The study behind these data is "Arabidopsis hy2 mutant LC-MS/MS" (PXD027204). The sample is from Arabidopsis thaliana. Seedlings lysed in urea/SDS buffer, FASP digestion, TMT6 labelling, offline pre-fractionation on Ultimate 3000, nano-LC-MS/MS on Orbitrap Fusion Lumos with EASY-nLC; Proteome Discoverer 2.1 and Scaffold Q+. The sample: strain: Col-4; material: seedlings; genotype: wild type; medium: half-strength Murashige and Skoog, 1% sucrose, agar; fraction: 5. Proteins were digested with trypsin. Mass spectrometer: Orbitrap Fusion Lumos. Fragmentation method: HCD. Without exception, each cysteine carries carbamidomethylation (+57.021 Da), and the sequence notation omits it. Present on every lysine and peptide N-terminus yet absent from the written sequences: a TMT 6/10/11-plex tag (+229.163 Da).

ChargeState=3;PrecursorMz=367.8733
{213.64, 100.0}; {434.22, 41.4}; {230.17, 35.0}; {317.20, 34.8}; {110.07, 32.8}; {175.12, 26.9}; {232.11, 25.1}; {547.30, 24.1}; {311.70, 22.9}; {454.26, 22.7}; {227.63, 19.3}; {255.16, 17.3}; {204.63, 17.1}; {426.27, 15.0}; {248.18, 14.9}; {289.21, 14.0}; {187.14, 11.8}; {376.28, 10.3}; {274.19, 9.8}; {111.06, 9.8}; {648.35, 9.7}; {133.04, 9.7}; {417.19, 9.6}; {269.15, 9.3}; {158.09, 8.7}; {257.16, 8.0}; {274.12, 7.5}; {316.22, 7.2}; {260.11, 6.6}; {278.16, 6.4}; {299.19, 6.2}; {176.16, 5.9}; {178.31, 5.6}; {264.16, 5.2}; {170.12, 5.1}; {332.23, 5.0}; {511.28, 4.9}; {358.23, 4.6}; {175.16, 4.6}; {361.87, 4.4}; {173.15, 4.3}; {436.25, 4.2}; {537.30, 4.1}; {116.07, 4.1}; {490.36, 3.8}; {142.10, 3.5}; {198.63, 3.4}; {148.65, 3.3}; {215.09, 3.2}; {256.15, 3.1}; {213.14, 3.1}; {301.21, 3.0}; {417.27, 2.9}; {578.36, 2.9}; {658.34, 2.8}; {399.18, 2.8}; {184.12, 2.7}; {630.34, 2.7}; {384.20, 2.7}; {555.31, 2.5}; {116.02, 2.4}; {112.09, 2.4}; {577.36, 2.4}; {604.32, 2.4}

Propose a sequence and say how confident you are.
SHTLCVR (99%)

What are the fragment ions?
y_1 = 175.12 | y_2 = 274.19 | y_3 = 434.22 | y_4 = 547.30 | y_5 = 648.35 | b_1 = 317.20 | b_2 = 454.26 | b_2^2+ = 227.63 | b_3 = 555.31 | b_3^2+ = 278.16 | y_1-17 = 158.09 | y_2-17 = 257.16 | y_3-17 = 417.19 | y_5-18 = 630.34 | y_6-18^2+ = 384.20 | b_2-18 = 436.25 | b_3-18 = 537.30 | b_3-18^2+ = 269.15 | a_1 = 289.21 | a_2 = 426.27 | parent-18^3+ = 361.87 | internal-CV-28 = 232.11 | internal-CV = 260.11 | internal-LC = 274.12 | imm H = 110.07 | imm R-17 = 112.09 | imm C(cam) = 133.04 | intact tag = 230.17

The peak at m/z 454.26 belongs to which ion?
For m/z 454.26, the assignment is b_2: the first 2 residues (SH), charge 1+.

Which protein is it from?
Large ribosomal subunit protein eL37z (RPL37A, Q8LFH7), residues 15 to 21 (not unique: other genes encoding it, 5).

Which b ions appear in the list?
b1, b2 and b3.